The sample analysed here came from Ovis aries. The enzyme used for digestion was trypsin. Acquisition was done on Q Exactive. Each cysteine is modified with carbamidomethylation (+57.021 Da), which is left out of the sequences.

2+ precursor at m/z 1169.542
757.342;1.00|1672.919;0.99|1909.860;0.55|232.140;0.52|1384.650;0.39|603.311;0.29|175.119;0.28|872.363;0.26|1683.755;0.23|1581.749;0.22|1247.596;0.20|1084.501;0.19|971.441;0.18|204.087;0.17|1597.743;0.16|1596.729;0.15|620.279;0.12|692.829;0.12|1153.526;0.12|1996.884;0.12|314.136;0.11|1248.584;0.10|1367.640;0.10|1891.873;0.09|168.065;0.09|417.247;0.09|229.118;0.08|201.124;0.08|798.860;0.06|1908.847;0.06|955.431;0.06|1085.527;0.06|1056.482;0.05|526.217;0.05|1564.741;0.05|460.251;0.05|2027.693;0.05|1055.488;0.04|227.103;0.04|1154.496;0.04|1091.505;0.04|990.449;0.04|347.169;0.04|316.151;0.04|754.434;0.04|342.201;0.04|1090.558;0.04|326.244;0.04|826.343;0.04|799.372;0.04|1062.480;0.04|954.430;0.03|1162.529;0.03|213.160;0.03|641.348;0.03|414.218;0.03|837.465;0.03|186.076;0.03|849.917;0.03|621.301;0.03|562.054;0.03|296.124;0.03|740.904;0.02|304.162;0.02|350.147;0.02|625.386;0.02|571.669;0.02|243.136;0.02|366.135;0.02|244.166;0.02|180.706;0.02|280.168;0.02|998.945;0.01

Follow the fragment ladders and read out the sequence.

The precursor ion at m/z 1169.542 carries charge 2+, so its neutral mass is 2337.069 Da.

y ladder, starting at 19.018 for water plus a proton, read from the C-terminus:
y1 175.119: +156.101 = R
y2 232.140: +57.021 = G
y3 347.169: +115.029 = D
y4 460.251: +113.082 = L/I
y5 620.279: +160.028 = C(+57.02)
y6 757.342: +137.063 = H
y7 872.363: +115.021 = D
y8 971.441: +99.078 = V
y10 1247.596: +276.155 = perhaps L/I + Y (order unknown)
y11 1384.650: +137.054 = H
y13 1596.729: +212.079 = perhaps D + P (order unknown)
y14 1683.755: +87.026 = S
y16 1909.860: +226.105 = perhaps E + P (order unknown)
y17 1996.884: +87.024 = S
Remainder from the last y ion to MH+: 341.19 = an open gap

The b series is read from the N-terminus and starts from a proton (1.007):
b2 229.118: +228.111 = perhaps D + L/I, or E + V, or M + P (order unknown)
b3 342.201: +113.083 = L/I
b? 954.430: +612.229 = an open gap
b? 1091.505: +137.075 = H
b? 1367.640: +276.135 = perhaps L/I + Y (order unknown)
b? 1581.749: +214.109 = perhaps D + V (order unknown)

Putting the steps together: <228.111>LS<226.105>S<212.079>H<276.135>VDHCLDGR. This is not a full sequence. I and L are not distinguished.

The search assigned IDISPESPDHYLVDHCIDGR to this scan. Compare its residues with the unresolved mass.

ID accounts for the 228.111 gap (calc. 228.111).
PE accounts for the 226.105 gap (calc. 226.095).
PD accounts for the 212.079 gap (calc. 212.080).
YL accounts for the 276.135 gap (calc. 276.147).
Calculated mass 2337.070 Da; observed 2337.069 Da.

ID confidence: very strong
Marked peaks:
175.119  y1
232.140  y2
347.169  y3
460.251  y4
620.279  y5
757.342  y6
872.363  y7
971.441  y8
1084.501  y9
1247.596  y10
1384.650  y11
692.829  y11^2
1596.729  y13
798.860  y13^2
1683.755  y14
1909.860  y16
955.431  y16^2
1996.884  y17
998.945  y17^2
1055.488  y18^2
229.118  b2
342.201  b3
954.430  b9
1091.505  b10
1367.640  b12
1581.749  b14
1891.873  y16-18
990.449  y17-17^2
201.124  a2
213.160  LV internal
227.103  PE internal
296.124  SPE-18 internal
314.136  SPE internal
316.151  DIS internal
350.147  PDH internal
526.217  PESPD internal
1597.743  y13+i